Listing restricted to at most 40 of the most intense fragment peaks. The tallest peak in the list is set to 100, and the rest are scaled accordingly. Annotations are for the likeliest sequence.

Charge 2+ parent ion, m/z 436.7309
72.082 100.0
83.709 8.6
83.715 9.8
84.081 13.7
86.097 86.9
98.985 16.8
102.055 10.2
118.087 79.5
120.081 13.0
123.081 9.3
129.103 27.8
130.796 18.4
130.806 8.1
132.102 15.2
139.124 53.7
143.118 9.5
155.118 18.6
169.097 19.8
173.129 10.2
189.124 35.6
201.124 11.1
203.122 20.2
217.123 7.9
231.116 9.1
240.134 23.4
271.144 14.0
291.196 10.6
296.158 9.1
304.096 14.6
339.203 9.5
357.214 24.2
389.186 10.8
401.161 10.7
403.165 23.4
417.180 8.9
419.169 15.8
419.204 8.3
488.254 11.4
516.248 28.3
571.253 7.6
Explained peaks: 118.09: y1, 189.12: y2, 357.21: y4, 231.12: b2, 403.17: b4, 516.25: b5, 339.20: y4-H2O, 203.12: a2, 488.25: a5, 169.10: internal PA, 240.13: internal PAA, 304.10: internal MGD, 417.18: internal MGDI, 72.08: immonium V, 86.10: immonium L/I
Sequences that fit:
  VMGDIPAAV (confidence 99%)
Modified residues: none
Formula: C38H65N9O12S
Share of listed intensity explained: 59%
Bond coverage: 5 of 8
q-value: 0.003
Source protein: Nuclear autoantigenic sperm protein (NASP, P49321)
Location: 55-63
Precursor neutral mass: 871.447 Da

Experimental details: Species of origin: Homo sapiens. Conditions of this sample: material: leukemic blasts; clinical group: acute myeloid leukemia; extract: MHC class I peptides. Digestion: none; peptides measured without protease treatment. Acquisition was done on Q Exactive HF.